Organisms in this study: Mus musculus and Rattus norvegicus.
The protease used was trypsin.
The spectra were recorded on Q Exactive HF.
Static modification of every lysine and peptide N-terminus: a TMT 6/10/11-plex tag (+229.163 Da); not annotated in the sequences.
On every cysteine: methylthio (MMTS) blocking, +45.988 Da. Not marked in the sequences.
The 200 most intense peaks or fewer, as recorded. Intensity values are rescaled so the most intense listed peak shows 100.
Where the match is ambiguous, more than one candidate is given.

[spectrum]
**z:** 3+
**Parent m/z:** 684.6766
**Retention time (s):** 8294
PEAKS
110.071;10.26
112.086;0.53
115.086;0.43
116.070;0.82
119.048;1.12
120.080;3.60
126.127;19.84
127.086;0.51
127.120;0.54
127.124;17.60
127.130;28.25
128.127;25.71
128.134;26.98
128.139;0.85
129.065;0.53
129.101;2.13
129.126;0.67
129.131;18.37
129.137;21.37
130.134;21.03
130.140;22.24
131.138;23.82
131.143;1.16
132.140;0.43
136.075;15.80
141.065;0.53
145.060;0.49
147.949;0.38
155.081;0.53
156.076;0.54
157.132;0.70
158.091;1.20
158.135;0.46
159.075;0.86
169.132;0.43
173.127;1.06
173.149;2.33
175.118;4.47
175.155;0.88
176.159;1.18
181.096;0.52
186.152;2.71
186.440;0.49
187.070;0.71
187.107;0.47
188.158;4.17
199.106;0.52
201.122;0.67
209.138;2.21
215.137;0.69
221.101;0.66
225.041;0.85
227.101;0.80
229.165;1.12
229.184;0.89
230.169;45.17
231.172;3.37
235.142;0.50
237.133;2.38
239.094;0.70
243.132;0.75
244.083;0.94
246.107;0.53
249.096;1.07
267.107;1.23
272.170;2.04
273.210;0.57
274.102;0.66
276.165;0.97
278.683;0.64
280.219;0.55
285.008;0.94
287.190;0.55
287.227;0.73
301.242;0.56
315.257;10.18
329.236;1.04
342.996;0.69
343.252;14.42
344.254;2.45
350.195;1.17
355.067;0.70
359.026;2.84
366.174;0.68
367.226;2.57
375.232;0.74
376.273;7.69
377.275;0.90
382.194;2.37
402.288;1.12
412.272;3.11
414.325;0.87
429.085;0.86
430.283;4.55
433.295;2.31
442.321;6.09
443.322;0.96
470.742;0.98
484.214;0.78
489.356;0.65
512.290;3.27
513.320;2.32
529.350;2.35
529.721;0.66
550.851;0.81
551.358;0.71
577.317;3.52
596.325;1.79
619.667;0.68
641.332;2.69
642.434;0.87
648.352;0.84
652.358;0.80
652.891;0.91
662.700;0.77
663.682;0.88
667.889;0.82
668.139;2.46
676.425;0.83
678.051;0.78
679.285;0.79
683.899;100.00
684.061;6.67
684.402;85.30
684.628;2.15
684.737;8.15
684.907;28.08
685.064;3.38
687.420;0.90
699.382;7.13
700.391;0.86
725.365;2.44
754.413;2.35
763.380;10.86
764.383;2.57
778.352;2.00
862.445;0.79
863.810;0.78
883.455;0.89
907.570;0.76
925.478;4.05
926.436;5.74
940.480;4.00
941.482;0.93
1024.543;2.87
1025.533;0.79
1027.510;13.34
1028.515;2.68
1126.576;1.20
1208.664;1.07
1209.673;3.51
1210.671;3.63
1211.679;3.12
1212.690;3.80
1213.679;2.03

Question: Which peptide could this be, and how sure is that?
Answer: ISM[+15.9949]ADYVSGELEHVTR [0.99]

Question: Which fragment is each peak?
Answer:
* 175.118 = y1
* 276.165 = y2
* 375.232 = y3
* 512.290 = y4
* 641.332 = y5
* 754.413 = y6
* 883.455 = y7
* 940.480 = y8
* 470.742 = y8(2+)
* 1027.510 = y9
* 1126.576 = y10
* 343.252 = b1
* 430.283 = b2
* 577.317 = b3
* 648.352 = b4
* 763.380 = b5
* 926.436 = b6
* 158.091 = y1-NH3
* 412.272 = b2-H2O
* 513.320 = b3-CH4SO
* 699.382 = b5-CH4SO
* 862.445 = b6-CH4SO
* 315.257 = a1
* 402.288 = a2
* 145.060 = int SG
* 159.075 = int AD-CO
* 173.127 = int VT-CO
* 187.070 = int AD
* 187.107 = int VS
* 201.122 = int VT
* 209.138 = int HV-CO
* 215.137 = int EL-CO
* 237.133 = int HV
* 243.132 = int EL
* 249.096 = int EH-H2O
* 267.107 = int EH
* 274.102 = int SGE
* 366.174 = int EHV
* 110.071 = imm(H)
* 112.086 = imm(R-NH3)
* 136.075 = imm(Y)
* 230.169 = intact tag
* 126.127 = reporter ion
* 127.120 = reporter ion
* 127.124 = reporter ion
* 127.130 = reporter ion
* 128.127 = reporter ion
* 128.134 = reporter ion
* 128.139 = reporter ion
* 129.126 = reporter ion
* 129.131 = reporter ion
* 129.137 = reporter ion
* 130.134 = reporter ion
* 130.140 = reporter ion
* 131.138 = reporter ion
* 131.143 = reporter ion
* 132.140 = reporter ion isotope
* 231.172 = intact tag isotope
* 344.254 = b1 isotope
* 700.391 = b5-CH4SO isotope
* 764.383 = b5 isotope
* 941.482 = y8 isotope
* 1028.515 = y9 isotope

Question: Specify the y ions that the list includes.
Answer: y1, y2, y3, y4, y5, y6, y7, y8, y9 and y10.

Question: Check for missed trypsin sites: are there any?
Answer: No, none.

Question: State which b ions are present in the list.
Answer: b1, b2, b3, b4, b5 and b6.